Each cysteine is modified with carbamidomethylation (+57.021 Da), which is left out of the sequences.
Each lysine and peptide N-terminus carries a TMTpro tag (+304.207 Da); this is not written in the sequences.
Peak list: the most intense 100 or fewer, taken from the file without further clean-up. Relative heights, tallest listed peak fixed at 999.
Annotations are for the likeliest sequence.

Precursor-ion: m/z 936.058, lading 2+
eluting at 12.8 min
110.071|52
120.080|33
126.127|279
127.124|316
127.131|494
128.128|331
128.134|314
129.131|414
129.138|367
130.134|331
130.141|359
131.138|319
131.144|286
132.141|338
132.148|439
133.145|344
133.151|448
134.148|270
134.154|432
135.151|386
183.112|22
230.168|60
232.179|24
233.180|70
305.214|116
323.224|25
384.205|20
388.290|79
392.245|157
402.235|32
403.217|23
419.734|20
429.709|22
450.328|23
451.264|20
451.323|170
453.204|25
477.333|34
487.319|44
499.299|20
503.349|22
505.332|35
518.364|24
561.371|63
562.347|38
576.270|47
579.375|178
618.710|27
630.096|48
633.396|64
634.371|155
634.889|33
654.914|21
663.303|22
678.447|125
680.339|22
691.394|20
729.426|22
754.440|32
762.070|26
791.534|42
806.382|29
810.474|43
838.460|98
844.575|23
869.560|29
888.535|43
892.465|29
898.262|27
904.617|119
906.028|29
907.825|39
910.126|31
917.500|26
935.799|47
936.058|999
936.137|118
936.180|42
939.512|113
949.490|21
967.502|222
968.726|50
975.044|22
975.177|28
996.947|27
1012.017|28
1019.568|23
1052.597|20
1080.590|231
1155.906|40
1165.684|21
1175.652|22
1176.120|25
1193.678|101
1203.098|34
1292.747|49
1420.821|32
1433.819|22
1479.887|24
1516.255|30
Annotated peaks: parent²⁺ at 936.06, tag reporter at 127.13, tag reporter at 133.15, tag reporter at 132.15, tag reporter at 134.15, tag reporter at 129.13, tag reporter at 135.15, tag reporter at 129.14, tag reporter at 130.14, tag reporter at 133.15, tag reporter at 132.14, tag reporter at 128.13, tag reporter at 130.13, tag reporter at 131.14, tag reporter at 127.12, tag reporter at 128.13, tag reporter at 131.14, tag reporter at 126.13, tag reporter at 134.15, b7 at 1080.59, b6 at 967.50, y2 at 579.38, y1 at 451.32, b1 at 392.25, b3 at 634.37, y3 at 678.45, y5 at 904.62, intact tag at 305.21, a6 at 939.51, b8 at 1193.68, b5 at 838.46, y2-H2O at 561.37, b9 at 1292.75, b2-H2O at 487.32, a5 at 810.47, y4 at 791.53, y2-NH3 at 562.35, b2 at 505.33, a2 at 477.33, imm F at 120.08, b10 at 1420.82, y10 at 1479.89, b8-H2O at 1175.65, a8 at 1165.68, b6-H2O at 949.49, b4 at 691.39, a7 at 1052.60
Rank 1: SIEGFEILVQK
Probability correct: 0.99
Formula: C74[13C]14H145N15[15N]4O24; Calculated mass: 1870.1061 Da; Intensity explained: 85%; Bonds covered: 10 of 10; Protein's organism: Homo sapiens; Measured neutral mass: 1870.101 Da

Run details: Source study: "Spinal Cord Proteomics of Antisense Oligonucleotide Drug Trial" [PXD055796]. Sampled organism(s): Homo sapiens. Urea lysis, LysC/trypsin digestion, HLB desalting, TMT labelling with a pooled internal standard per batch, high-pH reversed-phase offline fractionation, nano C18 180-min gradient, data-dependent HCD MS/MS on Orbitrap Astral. Recorded for this sample: run type: fraction series; material: spinal cord tissue; extract: high-pH reversed-phase peptide fraction; fraction: 06. Digestion: trypsin. Data were collected with HCD fragmentation on Orbitrap Astral.